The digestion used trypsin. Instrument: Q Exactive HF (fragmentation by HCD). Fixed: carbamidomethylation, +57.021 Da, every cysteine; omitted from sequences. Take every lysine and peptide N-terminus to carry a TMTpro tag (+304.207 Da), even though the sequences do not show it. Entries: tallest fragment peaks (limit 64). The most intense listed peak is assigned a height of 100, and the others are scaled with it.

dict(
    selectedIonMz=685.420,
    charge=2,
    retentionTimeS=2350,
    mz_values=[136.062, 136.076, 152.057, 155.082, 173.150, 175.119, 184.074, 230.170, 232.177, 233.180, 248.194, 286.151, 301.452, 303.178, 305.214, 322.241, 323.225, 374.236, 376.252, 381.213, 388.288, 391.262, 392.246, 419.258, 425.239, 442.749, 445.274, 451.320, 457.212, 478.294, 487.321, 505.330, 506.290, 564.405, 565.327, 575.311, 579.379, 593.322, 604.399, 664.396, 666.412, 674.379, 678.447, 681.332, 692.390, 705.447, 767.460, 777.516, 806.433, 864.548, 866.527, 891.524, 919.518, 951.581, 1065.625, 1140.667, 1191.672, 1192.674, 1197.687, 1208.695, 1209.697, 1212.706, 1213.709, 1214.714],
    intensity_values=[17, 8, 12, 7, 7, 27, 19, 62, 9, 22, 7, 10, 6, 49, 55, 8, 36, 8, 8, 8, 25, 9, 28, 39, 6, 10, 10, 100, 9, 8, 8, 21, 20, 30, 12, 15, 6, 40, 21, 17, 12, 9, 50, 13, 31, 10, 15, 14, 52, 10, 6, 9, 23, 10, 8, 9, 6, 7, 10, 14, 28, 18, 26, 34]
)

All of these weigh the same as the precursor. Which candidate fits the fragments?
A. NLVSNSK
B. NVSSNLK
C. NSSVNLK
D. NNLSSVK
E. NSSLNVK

NSSVNLK, candidate C. Number of matched b and y ions: 4 for A, 8 for B, 12 for C, 4 for D and 8 for E.

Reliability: almost certain, 99%
Peaks accounted for: intact tag (305.214) | a1 (391.262) | b1 (419.258) | y1 (451.320) | a2 (478.294) | b2 (506.290) | y2 (564.405) | a3 (565.327) | b3-H2O (575.311) | b3 (593.322) | a4 (664.396) | b4-H2O (674.379) | y3 (678.447) | b4 (692.390) | y4 (777.516) | b5 (806.433) | y5 (864.548) | a6 (891.524) | b6 (919.518) | y6 (951.581)